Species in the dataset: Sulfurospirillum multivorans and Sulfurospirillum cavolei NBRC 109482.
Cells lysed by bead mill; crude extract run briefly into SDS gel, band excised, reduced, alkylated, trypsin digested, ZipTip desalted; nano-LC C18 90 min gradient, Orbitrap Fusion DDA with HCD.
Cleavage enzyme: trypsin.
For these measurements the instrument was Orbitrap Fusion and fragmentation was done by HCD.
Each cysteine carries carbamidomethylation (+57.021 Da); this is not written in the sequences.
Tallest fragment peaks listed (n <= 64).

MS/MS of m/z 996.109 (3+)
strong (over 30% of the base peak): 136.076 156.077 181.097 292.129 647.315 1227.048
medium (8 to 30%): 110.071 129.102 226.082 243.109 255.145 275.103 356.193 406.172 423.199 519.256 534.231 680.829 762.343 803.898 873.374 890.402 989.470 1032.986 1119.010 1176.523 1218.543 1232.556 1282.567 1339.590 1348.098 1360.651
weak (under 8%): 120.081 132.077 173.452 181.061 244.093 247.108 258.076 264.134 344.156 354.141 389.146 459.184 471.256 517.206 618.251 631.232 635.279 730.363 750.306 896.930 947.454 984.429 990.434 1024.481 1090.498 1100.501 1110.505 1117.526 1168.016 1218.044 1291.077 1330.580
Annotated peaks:
156.077	y1 +H
255.145	y2 +V
356.193	y3 +T
519.256	y4 +Y
647.315	y6 +GA
762.343	y7 +D
890.402	y8 +Q
989.470	y9 +V
1117.526	y10 +Q
1232.556	y11 +D
1360.651	y12 +K
680.829	y12++
730.363	y13++ +V
803.898	y14++ +F
896.930	y16++ +GE
947.454	y17++ +T
1032.986	y19++ +GN
1090.498	y20++ +D
1119.010	y21++ +G
1176.523	y22++ +D
1227.048	y23++ +T
1291.077	y24++ +Q
1348.098	y25++ +N
292.129	b2 +YQ
406.172	b3 +N
534.231	b4 +Q
635.279	b5 +T
750.306	b6 +D
873.374	y8-NH3
1100.501	y10-NH3
1024.481	y19-NH3++
1110.505	y21-NH3++
1168.016	y22-NH3++
1218.044	y23-H2O++
1218.543	y23-NH3++
1282.567	y24-NH3++
1339.590	y25-NH3++
275.103	b2-NH3
389.146	b3-NH3
517.206	b4-NH3
618.251	b5-NH3
264.134	a2
990.434	precursor-NH3+++
243.109	int(QN)
244.093	int(DQ)
344.156	int(NQT)
459.184	int(NQTD)
471.256	int(VKDQ)
110.071	imm(H)
120.081	imm(F)
136.076	imm(Y)
Call: YQNQTDGDGNTGEFVKDQVQDGAYTVH - near certain
Molecular formula: C126H184N36O49 | Theoretical neutral mass: 2985.3013 Da | Backbone bonds with an ion: 22 of 26 | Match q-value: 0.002 | Taxon: Sulfurospirillum multivorans | Precursor neutral mass: 2985.305 Da | Termini: one end was not made by the enzyme | Order not fixed by the main ion series: Y1-Q2, G9-N10, G12-E13, G22-A23